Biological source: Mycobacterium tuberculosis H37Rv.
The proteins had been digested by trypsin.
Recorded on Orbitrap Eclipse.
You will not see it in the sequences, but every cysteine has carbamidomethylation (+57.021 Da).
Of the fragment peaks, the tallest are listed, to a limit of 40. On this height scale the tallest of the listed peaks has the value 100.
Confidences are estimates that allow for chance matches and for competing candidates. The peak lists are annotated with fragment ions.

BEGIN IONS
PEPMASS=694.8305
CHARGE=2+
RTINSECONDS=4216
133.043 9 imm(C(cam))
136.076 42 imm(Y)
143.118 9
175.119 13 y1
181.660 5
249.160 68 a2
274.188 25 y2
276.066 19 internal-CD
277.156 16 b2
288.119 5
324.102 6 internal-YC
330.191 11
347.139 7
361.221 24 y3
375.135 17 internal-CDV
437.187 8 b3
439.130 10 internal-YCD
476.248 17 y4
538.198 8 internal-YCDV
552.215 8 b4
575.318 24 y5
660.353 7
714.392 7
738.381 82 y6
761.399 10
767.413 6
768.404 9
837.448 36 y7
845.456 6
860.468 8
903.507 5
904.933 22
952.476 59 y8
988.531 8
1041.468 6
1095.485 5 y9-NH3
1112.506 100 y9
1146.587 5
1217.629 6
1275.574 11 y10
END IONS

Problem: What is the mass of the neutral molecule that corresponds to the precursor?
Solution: Neutral mass: 1387.646 Da; formula: (m/z − 1.00728) × 2.

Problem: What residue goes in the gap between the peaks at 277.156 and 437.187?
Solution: The residue mass of cysteine (C) with carbamidomethylation is 160.031, which matches the gap of 160.031.

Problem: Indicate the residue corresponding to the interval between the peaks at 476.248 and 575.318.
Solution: Measured gap 99.070 versus residue mass 99.068: a match to valine (V).

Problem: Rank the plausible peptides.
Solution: LYCDVYVDSVR [99%]

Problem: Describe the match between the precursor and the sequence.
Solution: The calculated m/z is 694.8294, so the error is +1.6 ppm.

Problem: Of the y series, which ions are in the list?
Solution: y1, y2, y3, y4, y5, y6, y7, y8, y9 and y10.

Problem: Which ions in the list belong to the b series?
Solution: b2, b3 and b4.

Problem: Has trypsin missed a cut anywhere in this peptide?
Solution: Missed cleavages: none.